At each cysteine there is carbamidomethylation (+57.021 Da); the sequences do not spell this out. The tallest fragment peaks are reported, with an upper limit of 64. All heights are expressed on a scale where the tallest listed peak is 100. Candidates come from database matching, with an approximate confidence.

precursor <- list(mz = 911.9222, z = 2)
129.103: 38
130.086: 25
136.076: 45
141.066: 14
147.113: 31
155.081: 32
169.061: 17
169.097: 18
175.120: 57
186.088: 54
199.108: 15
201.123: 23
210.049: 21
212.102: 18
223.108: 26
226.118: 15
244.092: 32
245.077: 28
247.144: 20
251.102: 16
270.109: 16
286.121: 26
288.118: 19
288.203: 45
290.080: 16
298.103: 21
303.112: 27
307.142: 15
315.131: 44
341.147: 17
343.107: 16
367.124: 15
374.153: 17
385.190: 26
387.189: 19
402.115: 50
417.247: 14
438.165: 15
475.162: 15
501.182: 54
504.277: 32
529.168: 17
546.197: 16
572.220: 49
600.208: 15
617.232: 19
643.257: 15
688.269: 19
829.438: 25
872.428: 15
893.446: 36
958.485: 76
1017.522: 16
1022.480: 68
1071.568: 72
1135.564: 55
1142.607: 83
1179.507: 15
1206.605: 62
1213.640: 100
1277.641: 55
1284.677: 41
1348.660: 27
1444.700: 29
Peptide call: ANECAAAIEEM(+15.99)ISELR, 0.99
Mods: oxidation on M11; Molecular formula: C73H123N21O29S2; Monoisotopic mass: 1821.8237 Da; Error: +3.4 ppm; Bond coverage: 12 of 15; Protein: K Homology domain-containing protein (vgln-1, Q17832); Position in protein: 1060-1075; Protein's organism: Caenorhabditis elegans; Order not fixed by the main ion series: A1-N2, E10-I12
Peak assignments:
129.103: 38 (n/a)
130.086: 25 (n/a)
136.076: 45 (n/a)
141.066: 14 (n/a)
147.113: 31 (n/a)
155.081: 32 (n/a)
169.061: 17 (b2-NH3)
169.097: 18 (n/a)
175.120: 57 (y1)
186.088: 54 (b2)
199.108: 15 (n/a)
201.123: 23 (n/a)
210.049: 21 (n/a)
212.102: 18 (n/a)
223.108: 26 (n/a)
226.118: 15 (n/a)
244.092: 32 (n/a)
245.077: 28 (n/a)
247.144: 20 (n/a)
251.102: 16 (n/a)
270.109: 16 (n/a)
286.121: 26 (n/a)
288.118: 19 (n/a)
288.203: 45 (y2)
290.080: 16 (n/a)
298.103: 21 (b3-NH3)
303.112: 27 (CAA internal)
307.142: 15 (n/a)
315.131: 44 (b3)
341.147: 17 (n/a)
343.107: 16 (n/a)
367.124: 15 (n/a)
374.153: 17 (n/a)
385.190: 26 (n/a)
387.189: 19 (n/a)
402.115: 50 (n/a)
417.247: 14 (y3)
438.165: 15 (n/a)
475.162: 15 (b4)
501.182: 54 (n/a)
504.277: 32 (y4)
529.168: 17 (b5-NH3)
546.197: 16 (b5)
572.220: 49 (n/a)
600.208: 15 (b6-NH3)
617.232: 19 (b6)
643.257: 15 (n/a)
688.269: 19 (b7)
829.438: 25 (y7-CH4SO)
872.428: 15 (n/a)
893.446: 36 (y7)
958.485: 76 (y8-CH4SO)
1017.522: 16 (n/a)
1022.480: 68 (y8)
1071.568: 72 (y9-CH4SO)
1135.564: 55 (y9)
1142.607: 83 (y10-CH4SO)
1179.507: 15 (n/a)
1206.605: 62 (y10)
1213.640: 100 (y11-CH4SO)
1277.641: 55 (y11)
1284.677: 41 (y12-CH4SO)
1348.660: 27 (y12)
1444.700: 29 (n/a)

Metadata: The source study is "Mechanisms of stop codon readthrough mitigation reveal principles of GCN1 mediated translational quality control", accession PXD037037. The study's record names Caenorhabditis elegans and Homo sapiens. Enzyme used for proteolysis: trypsin. Run on Q Exactive HF, fragmented with HCD.